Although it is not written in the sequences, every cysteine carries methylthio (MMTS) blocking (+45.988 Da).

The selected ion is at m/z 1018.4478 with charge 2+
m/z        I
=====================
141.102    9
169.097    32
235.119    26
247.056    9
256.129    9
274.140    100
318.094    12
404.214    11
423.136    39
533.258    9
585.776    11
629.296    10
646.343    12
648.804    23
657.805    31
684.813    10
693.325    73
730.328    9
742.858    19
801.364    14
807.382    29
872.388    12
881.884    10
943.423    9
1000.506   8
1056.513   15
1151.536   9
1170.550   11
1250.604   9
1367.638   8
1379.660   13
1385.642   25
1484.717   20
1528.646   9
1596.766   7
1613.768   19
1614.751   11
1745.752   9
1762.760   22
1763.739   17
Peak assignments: PA-CO internal 141.102, PA internal 169.097, b2 235.119, CP internal 247.056, y3-H2O 256.129, y3 274.140, CPA internal 318.094, y4 423.136, b10^2+ 585.776, b11^2+ 629.296, b12-H2O^2+ 648.804, b12^2+ 657.805, b13-NH3^2+ 684.813, b13^2+ 693.325, b14^2+ 742.858, b15^2+ 807.382, b16^2+ 881.884, b8 943.423, b9 1056.513, b10 1170.550, b13-H2O 1367.638, b13 1385.642, b14 1484.717, b15 1613.768, b16 1762.760
Candidate peptides:
1. HPHDIIDDINSGAVECPAS | 99%
Modifications: only the fixed ones | Theoretical neutral mass: 2034.8775 Da | Mass error: +1.7 ppm | Explained intensity: 78% | Backbone bonds with an ion: 10 of 18 | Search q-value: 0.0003 | Residues the ladder does not order: H1-P2, H3-D8, P17-S19

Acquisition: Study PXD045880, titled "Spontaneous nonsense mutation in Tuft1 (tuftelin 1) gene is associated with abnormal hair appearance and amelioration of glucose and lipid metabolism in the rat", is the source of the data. The sample material stems from Rattus norvegicus. The study asks how a spontaneous nonsense mutation in the Tuft1 gene, found in the BXH6 recombinant inbred rat strain, affects glucose and lipid metabolism. Liver proteomes of four wild-type and four Tuft1 mutant BXH6 rats were compared by label-free DDA proteomics. Experimental condition: strain: BXH6 recombinant inbred; material: liver; genotype: wild type. The peptides result from digestion with trypsin. Measured on Orbitrap Exploris 480 (HCD).